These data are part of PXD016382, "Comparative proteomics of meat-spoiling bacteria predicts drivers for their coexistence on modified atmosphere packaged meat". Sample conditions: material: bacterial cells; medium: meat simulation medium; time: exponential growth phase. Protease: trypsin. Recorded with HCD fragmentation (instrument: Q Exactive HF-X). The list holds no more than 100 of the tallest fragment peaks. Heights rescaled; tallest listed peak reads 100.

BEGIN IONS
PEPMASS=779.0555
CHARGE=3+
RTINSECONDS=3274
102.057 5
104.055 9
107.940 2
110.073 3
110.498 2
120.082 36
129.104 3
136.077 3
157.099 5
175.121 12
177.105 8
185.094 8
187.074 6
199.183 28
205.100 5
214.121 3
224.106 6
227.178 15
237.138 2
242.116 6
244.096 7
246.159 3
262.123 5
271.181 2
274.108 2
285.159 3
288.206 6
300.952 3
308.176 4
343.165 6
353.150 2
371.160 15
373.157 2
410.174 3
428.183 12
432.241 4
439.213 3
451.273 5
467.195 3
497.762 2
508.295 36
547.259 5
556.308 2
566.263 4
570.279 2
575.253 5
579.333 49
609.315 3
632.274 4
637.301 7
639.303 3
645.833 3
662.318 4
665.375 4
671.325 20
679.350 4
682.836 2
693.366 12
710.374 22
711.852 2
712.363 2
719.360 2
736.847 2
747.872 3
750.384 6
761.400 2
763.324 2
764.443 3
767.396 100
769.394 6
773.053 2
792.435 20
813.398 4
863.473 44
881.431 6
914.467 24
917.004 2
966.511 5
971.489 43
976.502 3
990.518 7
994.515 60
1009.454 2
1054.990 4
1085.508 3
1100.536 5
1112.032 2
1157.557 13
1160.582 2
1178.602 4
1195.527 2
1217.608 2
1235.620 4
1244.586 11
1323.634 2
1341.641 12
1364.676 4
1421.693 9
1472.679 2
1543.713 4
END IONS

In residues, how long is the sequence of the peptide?
Length: 22 residues.

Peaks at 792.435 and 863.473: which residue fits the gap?
The interval measures 71.038 and matches alanine (A), residue mass 71.037.

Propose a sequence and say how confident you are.
ILEEAHVAMPSGEGFGMAGYLR 99%

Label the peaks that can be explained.
175.121 -> y1, 288.206 -> y2, 451.273 -> y3, 508.295 -> y4, 579.333 -> y5, 710.374 -> y6, 767.396 -> y7, 914.467 -> y8, 971.489 -> y9, 1100.536 -> y10, 1157.557 -> y11, 1244.586 -> y12, 1341.641 -> y13, 671.325 -> y13²⁺, 1472.679 -> y14, 736.847 -> y14²⁺, 1543.713 -> y15, 1054.990 -> y20²⁺, 227.178 -> b2, 556.308 -> b5, 693.366 -> b6, 792.435 -> b7, 863.473 -> b8, 432.241 -> b8²⁺, 994.515 -> b9, 497.762 -> b9²⁺, 1178.602 -> b11, 1235.620 -> b12, 1364.676 -> b13, 682.836 -> b13²⁺, 1421.693 -> b14, 813.398 -> b16²⁺, 271.181 -> y2-NH3, 570.279 -> y11-H2O²⁺, 1323.634 -> y13-H2O, 662.318 -> y13-H2O²⁺, 881.431 -> y17-H2O²⁺, 976.502 -> b9-H2O, 1160.582 -> b11-H2O, 1217.608 -> b12-H2O, 609.315 -> b12-H2O²⁺, 199.183 -> a2, 665.375 -> a6, 764.443 -> a7, 773.053 -> precursor-H2O³⁺, 157.099 -> int. PS-CO, 177.105 -> int. GF-CO, 185.094 -> int. PS, 187.074 -> int. GE, 205.100 -> int. GF, 224.106 -> int. PSG-H2O, 237.138 -> int. HV, 242.116 -> int. PSG, 244.096 -> int. GEG, 262.123 -> int. GFG, 274.108 -> int. SGE, 308.176 -> int. AHV, 371.160 -> int. PSGE, 373.157 -> int. MPSG, 428.183 -> int. PSGEG, 467.195 -> int. EEAH, 575.253 -> int. PSGEGF, 102.057 -> immonium E, 104.055 -> immonium M, 110.073 -> immonium H, 120.082 -> immonium F, 136.077 -> immonium Y

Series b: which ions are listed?
b2, b5, b6, b7, b8, b9, b11, b12, b13, b14 and b16.

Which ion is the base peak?
m/z 767.396 corresponds to y7, i.e. the last 7 residues (GMAGYLR), charge 1+.